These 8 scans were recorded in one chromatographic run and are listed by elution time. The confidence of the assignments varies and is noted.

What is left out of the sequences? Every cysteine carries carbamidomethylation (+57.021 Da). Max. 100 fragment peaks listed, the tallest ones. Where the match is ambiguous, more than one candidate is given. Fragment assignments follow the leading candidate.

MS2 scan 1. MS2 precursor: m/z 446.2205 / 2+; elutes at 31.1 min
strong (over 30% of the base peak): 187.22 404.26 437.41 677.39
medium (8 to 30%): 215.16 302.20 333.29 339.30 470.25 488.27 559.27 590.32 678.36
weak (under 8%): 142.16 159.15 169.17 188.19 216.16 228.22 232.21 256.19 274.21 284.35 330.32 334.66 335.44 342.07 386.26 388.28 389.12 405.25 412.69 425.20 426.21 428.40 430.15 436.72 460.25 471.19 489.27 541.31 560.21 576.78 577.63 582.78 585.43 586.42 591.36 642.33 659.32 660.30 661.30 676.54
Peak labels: {"232.21": "y_2 +GR", "333.29": "y_3 +T", "404.26": "y_4 +A", "590.32": "y_5 +W", "677.39": "y_6 +S", "339.30": "y_6 2+", "215.16": "b_2 +N[+0.9840]V", "302.20": "b_3 +S", "488.27": "b_4 +W", "559.27": "b_5 +A", "659.32": "y_6-H2O", "470.25": "b_4-H2O", "541.31": "b_5-H2O", "187.22": "a_2", "274.21": "a_3", "460.25": "a_4", "437.41": "precursor-H2O 2+", "405.25": "y_4 iso1", "489.27": "b_4 iso1", "560.21": "b_5 iso1", "591.36": "y_5 iso1", "678.36": "y_6 iso1"}
Candidate: N[+0.9840]VSWATGR
Match probability: 98%
Protein: Monocyte differentiation antigen CD14 (CD14, P08571)

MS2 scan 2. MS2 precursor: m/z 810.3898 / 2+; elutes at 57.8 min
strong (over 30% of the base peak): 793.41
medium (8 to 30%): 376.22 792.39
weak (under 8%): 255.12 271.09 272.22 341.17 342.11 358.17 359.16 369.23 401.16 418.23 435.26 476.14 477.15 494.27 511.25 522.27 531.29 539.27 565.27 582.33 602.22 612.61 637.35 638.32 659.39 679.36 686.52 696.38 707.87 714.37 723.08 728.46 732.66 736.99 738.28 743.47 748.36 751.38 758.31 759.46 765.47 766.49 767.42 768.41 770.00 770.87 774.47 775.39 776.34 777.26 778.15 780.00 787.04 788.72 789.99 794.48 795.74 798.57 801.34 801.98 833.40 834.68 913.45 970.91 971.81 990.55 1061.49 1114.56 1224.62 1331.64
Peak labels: {"418.23": "y_3 +ENR", "659.39": "y_5 +KL", "774.47": "y_6 +D", "990.55": "y_8 +SE", "686.52": "y_11 2+ +FYA", "272.22": "y_2-NH3", "801.34": "precursor-H2O 2+"}
Candidate: FTFYASEDKLENR
Match probability: 90%
Protein: Betaine--homocysteine S-methyltransferase 1 (BHMT, Q93088)

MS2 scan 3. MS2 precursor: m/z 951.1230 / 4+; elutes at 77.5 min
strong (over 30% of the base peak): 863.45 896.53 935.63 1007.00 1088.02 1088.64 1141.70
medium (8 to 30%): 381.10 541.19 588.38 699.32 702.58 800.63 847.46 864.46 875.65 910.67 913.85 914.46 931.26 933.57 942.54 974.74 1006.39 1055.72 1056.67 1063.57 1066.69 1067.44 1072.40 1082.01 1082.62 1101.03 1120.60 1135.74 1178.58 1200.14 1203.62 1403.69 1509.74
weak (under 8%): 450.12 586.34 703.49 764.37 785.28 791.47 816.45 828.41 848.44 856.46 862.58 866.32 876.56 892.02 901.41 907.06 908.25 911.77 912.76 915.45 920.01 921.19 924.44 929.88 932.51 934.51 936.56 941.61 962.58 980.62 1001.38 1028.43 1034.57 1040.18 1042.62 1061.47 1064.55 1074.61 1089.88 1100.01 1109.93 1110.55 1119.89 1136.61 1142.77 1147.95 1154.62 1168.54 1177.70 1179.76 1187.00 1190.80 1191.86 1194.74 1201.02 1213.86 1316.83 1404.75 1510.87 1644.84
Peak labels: {"588.38": "y_5", "863.45": "y_7 +CD", "1063.57": "y_9 +TV", "1178.58": "y_10 +D", "1403.69": "y_12 +PQ", "702.58": "y_12 2+", "931.26": "y_15 2+ +HCC", "935.63": "y_23 3+", "1088.02": "y_27 3+", "381.10": "b_3 +YGC", "541.19": "b_4 +C", "785.28": "b_6 +PM[+15.9949]", "1119.89": "b_18 2+", "1200.14": "b_19 2+ +C", "800.63": "b_19 3+", "875.65": "b_21 3+ +PQ", "913.85": "b_22 3+ +D", "1072.40": "b_26 3+", "1055.72": "y_26 3+ or y_17 2+", "864.46": "y_7 iso1", "1064.55": "y_9 iso1", "1179.76": "y_10 iso1", "1404.75": "y_12 iso1"}
Candidate: YGCCPM[+15.9949]PN[+0.9840]ATCCSDHLHCCPQDTVCDLIQSK
Match probability: 35%
Alternatives: YGCCPM[+15.9949]PNATCCSDHLHCCPQ[+0.9840]DTVCDLIQSK (25%)
The doubt is over which residue is modified.

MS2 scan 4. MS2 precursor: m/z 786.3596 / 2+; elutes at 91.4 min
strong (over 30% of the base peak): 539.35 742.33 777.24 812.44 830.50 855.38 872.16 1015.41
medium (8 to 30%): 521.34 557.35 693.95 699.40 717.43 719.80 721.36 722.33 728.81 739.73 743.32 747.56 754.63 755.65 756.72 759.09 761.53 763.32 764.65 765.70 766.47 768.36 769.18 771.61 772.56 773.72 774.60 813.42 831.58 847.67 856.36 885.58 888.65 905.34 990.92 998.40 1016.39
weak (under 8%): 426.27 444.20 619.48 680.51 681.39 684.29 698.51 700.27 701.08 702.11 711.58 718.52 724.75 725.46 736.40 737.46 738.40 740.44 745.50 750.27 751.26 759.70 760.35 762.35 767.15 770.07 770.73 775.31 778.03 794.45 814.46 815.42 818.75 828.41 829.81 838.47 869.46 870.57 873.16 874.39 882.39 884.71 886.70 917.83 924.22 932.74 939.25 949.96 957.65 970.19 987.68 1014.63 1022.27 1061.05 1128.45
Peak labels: {"742.33": "y_6", "855.38": "y_7 +L", "1015.41": "y_8 +C", "1128.45": "y_9 +I", "444.20": "b_4", "557.35": "b_5 +I", "717.43": "b_6 +C", "830.50": "b_7 +L", "1014.63": "b_9 +PS", "998.40": "y_8-NH3", "426.27": "b_4-H2O", "539.35": "b_5-H2O", "699.40": "b_6-H2O", "812.44": "b_7-H2O", "777.24": "precursor-H2O 2+", "718.52": "b_6 iso1", "743.32": "y_6 iso1", "831.58": "b_7 iso1", "856.36": "y_7 iso1", "1016.39": "y_8 iso1"}
Candidate: TIQTICLPSM[+15.9949]YND
Match probability: 80%

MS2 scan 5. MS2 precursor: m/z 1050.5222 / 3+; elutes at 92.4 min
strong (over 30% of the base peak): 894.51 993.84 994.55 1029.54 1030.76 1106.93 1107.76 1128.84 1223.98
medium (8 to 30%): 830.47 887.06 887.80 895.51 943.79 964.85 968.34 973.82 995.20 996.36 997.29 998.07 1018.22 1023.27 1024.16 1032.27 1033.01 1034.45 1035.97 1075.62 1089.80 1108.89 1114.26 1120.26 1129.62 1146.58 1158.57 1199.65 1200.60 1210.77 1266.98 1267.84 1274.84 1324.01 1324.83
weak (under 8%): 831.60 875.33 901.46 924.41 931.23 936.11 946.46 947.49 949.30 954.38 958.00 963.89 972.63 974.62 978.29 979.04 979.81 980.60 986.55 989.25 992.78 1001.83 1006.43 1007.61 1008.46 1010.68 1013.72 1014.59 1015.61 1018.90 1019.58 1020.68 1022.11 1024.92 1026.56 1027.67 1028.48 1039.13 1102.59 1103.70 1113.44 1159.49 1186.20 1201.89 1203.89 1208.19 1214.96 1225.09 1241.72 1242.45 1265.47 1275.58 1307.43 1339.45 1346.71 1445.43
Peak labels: {"894.51": "y_7", "1089.80": "y_19 2+", "1210.77": "y_21 2+ +EI", "1274.84": "y_22 2+ +K", "972.63": "b_8", "1158.57": "b_10 +AN[+0.9840]", "1128.84": "b_20 2+", "895.51": "y_7 iso1", "1159.49": "b_10 iso1"}
Candidate: VMELEKEIAN[+0.9840]ATAKPEDRNDPM[+15.9949]LLYNK
Match probability: 25%
Alternatives: VMELEKEIANATAKPEDRN[+0.9840]DPM[+15.9949]LLYNK (5%)
The doubt is over which residue is modified.

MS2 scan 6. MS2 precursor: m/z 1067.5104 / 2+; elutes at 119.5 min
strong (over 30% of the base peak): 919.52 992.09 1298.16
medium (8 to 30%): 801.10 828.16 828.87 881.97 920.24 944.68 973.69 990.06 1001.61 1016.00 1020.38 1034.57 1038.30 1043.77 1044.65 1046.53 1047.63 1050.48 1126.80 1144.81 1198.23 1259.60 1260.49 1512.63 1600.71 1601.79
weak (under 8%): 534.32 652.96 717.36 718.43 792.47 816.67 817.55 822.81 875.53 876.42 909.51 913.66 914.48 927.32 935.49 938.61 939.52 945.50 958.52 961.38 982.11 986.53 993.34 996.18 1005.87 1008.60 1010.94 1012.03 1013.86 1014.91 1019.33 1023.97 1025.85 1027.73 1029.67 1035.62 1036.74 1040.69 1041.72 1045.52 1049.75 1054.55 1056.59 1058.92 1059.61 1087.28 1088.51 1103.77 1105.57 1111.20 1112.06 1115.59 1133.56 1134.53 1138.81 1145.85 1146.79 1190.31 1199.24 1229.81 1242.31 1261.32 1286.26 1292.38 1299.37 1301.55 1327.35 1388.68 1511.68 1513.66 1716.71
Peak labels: {"717.36": "y_5", "1001.61": "y_8 +GQV", "1259.60": "y_11 +GSN", "1388.68": "y_12 +E", "1600.71": "y_14 +PD", "801.10": "y_14 2+", "534.32": "b_5", "875.53": "b_8 +PDE", "1019.33": "b_10 +GS", "1133.56": "b_11 +N", "1301.55": "b_13-NH3", "944.68": "y_7 or y_17 2+", "1601.79": "y_14 iso1"}
Candidate: VFATDPDEGSNGQVFYFIK
Match probability: 90%
Protein: Protocadherin Fat 4 (FAT4, Q6V0I7)

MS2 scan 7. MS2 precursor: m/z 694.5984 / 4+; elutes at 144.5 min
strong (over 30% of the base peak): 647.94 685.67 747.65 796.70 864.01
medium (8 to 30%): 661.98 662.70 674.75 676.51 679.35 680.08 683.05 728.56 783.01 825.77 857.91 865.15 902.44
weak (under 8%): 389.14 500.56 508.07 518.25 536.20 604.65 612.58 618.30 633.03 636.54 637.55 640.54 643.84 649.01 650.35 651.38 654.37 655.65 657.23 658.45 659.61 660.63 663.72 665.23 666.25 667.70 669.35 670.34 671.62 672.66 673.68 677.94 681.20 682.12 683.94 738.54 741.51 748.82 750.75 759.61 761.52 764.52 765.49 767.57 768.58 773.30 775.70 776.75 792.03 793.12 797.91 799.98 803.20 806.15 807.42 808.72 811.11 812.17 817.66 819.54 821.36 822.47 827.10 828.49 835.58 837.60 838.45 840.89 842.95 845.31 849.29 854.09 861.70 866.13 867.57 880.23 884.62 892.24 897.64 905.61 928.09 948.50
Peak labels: {"654.37": "y_6", "685.67": "y_19 3+", "796.70": "y_22 3+ +FGE", "864.01": "y_24 3+ +DS", "902.44": "y_25 3+ +N[+0.9840]", "389.14": "b_4", "536.20": "b_5 +F", "661.98": "b_13-H2O 2+ or y_18 3+", "747.65": "y_21 3+ or b_15-H2O 2+"}
Candidate: AN[+0.9840]DSFGEASIIFSNGRDLLIGDIHGR
Match probability: 90%
Protein: Low-density lipoprotein receptor-related protein 2 (LRP2, P98164)

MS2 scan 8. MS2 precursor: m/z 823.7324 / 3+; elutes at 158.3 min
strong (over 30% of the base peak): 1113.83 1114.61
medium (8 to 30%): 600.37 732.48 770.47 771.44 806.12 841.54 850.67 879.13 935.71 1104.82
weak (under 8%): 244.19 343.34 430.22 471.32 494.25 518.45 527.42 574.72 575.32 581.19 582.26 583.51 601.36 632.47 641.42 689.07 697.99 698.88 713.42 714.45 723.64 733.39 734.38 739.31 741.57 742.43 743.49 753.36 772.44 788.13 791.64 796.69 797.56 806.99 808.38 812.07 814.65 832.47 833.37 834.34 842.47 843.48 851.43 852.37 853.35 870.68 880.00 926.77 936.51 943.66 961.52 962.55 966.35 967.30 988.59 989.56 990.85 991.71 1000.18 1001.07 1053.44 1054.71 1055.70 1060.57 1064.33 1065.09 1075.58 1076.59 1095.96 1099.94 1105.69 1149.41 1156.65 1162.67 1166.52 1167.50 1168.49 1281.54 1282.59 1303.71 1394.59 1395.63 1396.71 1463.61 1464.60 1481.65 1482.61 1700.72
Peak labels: {"244.19": "y_2 +PK", "343.34": "y_3 +V", "471.32": "y_4 +Q", "600.37": "y_5 +E", "713.42": "y_6 +L", "770.47": "y_7 +G", "841.54": "y_8 +A", "1075.58": "y_10 +SF", "1303.71": "y_12 +N[+0.9840]L", "739.31": "b_6", "852.37": "b_7 +L", "966.35": "b_8 +N", "1166.52": "b_10 +SL", "1281.54": "b_11 +N[+0.9840]", "641.42": "b_11 2+", "1394.59": "b_12 +L", "697.99": "b_12 2+", "1481.65": "b_13 +S", "741.57": "b_13 2+", "850.67": "b_15 2+ +FA", "879.13": "b_16 2+ +G", "935.71": "b_17 2+ +L", "1000.18": "b_18 2+ +E", "1113.83": "b_20 2+ +QV", "632.47": "b_11-H2O 2+", "732.48": "b_13-H2O 2+", "806.12": "b_14-H2O 2+", "1104.82": "b_20-H2O 2+", "601.36": "y_5 iso1", "714.45": "y_6 iso1", "771.44": "y_7 iso1", "842.47": "y_8 iso1", "853.35": "b_7 iso1", "967.30": "b_8 iso1", "1076.59": "y_10 iso1", "1167.50": "b_10 iso1", "1282.59": "b_11 iso1", "1395.63": "b_12 iso1", "1482.61": "b_13 iso1"}
Candidate: CM[+15.9949]WSSALNSLN[+0.9840]LSFAGLEQVPK
Match probability: 95%
Protein: Monocyte differentiation antigen CD14 (CD14, P08571)

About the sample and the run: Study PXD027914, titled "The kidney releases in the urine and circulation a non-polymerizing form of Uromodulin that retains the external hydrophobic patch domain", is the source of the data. The biological material was derived from Homo sapiens. Conditions of this sample: method: Orbitrap Fusion Lumos, trypsin digest, CID. Digest: trypsin. Peptides were fragmented with CID. Fragment masses are of low resolution, good to about 0.5 m/z.